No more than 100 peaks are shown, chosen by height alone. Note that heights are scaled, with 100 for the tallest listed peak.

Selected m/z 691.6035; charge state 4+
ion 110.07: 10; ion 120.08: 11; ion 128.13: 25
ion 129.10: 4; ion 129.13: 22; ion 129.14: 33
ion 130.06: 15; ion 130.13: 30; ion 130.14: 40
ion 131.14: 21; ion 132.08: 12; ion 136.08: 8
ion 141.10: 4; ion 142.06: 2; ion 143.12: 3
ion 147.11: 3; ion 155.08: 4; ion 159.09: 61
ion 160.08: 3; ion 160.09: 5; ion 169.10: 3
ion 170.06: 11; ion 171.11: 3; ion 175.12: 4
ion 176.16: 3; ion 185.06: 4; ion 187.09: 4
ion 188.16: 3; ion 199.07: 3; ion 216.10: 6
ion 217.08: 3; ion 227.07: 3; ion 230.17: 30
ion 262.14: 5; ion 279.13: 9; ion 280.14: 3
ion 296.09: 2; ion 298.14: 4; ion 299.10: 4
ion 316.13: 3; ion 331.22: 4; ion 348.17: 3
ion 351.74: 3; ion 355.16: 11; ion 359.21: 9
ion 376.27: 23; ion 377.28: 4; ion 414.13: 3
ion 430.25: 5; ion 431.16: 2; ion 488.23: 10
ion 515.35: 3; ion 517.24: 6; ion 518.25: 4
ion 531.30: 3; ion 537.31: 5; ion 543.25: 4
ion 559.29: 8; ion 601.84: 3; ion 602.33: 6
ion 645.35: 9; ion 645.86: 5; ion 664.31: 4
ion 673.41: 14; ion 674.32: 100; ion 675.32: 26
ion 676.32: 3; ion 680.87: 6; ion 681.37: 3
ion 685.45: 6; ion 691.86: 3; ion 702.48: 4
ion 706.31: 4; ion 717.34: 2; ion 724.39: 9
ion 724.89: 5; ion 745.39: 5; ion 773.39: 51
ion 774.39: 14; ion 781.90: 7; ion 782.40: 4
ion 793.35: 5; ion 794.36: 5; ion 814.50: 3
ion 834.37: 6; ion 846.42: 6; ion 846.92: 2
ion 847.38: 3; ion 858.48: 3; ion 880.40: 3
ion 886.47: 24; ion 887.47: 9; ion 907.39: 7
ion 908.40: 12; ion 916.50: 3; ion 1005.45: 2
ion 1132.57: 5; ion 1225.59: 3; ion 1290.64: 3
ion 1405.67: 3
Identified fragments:
376.27  y1 +K[TMT6plex]
702.48  y4 +GLR
351.74  y4++
537.31  y7++ +NQE
601.84  y8++ +E
645.35  y9++ +S
680.87  y10++ +A
724.39  y11++ +S
781.90  y12++ +D
846.42  y13++ +E
359.21  b1 +[TMT6plex]-E
430.25  b2 +A
559.29  b3 +E
674.32  b4 +D
773.39  b5 +V
886.47  b6 +I
515.35  y2-NH3
685.45  y4-NH3
814.50  y5-NH3
331.22  a1
531.30  a3
745.39  a5
858.48  a6
143.12  int(GL-CO)
171.11  int(GL)
199.07  int(SE-H2O)
217.08  int(SE)
316.13  int(WE)
431.16  int(WED)
159.09  immonium W
230.17  whole tag
128.13  tag reporter
129.13  tag reporter
129.14  tag reporter
130.13  tag reporter
130.14  tag reporter
131.14  tag reporter
160.09  immonium W 13C
377.28  y1 13C
645.86  y9++ 13C
675.32  b4 13C
676.32  b4 13C2
681.37  y10++ 13C
724.89  y11++ 13C
774.39  b5 13C
782.40  y12++ 13C
846.92  y13++ 13C
887.47  b6 13C
Match: [TMT6plex]-EAEDVIWEDSASENQEGLRK[TMT6plex]
ID confidence: 99%
Formula: C112[13C]8H189N29[15N]2O43; Cleavages seen: 15 of 19; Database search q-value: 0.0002; Taxon: Homo sapiens; Order not fixed by the main ion series: N14-E16, G17-R19

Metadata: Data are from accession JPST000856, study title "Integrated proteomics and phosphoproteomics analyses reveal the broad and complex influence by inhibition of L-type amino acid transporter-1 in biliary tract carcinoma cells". Taxon: Homo sapiens. Sample details: strain: KKU-100; material: biliary tract cancer cells; extract: whole proteome. Protein digestion was performed with trypsin. MS used: Q Exactive.